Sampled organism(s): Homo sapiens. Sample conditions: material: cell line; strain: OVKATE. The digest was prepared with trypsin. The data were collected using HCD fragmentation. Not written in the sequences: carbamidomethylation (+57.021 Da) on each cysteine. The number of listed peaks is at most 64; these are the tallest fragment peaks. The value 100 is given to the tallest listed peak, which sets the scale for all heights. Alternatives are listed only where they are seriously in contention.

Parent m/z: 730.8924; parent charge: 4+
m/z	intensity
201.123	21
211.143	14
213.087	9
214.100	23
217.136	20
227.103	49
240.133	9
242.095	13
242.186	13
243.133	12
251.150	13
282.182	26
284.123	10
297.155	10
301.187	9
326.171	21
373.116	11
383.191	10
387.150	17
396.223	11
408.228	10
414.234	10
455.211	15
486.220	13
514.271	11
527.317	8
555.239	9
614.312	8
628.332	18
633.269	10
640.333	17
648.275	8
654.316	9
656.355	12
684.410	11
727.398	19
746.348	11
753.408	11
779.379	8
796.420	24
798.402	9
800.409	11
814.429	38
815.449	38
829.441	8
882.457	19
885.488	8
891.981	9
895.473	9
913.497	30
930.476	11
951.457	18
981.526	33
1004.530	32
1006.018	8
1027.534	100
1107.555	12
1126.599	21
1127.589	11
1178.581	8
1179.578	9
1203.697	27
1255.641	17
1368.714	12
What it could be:
- IKGDVDVSVPEVEGKLEVPDMNIRGPK [confident]
Molecular formula: C127H214N34O42S
Calculated monoisotopic mass: 2919.5376 Da
Matched intensity: 55%
Protein: Neuroblast differentiation-associated protein AHNAK (AHNAK, Q09666)
Residues whose order the peaks leave open: I1-K2, G3-D4, V5-D6, P10-K15, N22-R24, G25-K27
Labelled peaks: int. PD (213.087) | int. PE (227.103) | b2 (242.186) | int. LE (243.133) | b3-NH3 (282.182) | y3 (301.187) | int. VPE (326.171) | int. GDVD (387.150) | b4-H2O (396.223) | y7^2 (408.228) | b4 (414.234) | int. PEVE (455.211) | y9^2 (514.271) | b6 (628.332) | y6 (684.410) | b7 (727.398) | b8-H2O (796.420) | b8 (814.429) | y7 (815.449) | b9 (913.497) | y8 (930.476) | y18^2 (1004.530) | y9 (1027.534) | y10 (1126.599) | y11 (1255.641) | y12 (1368.714)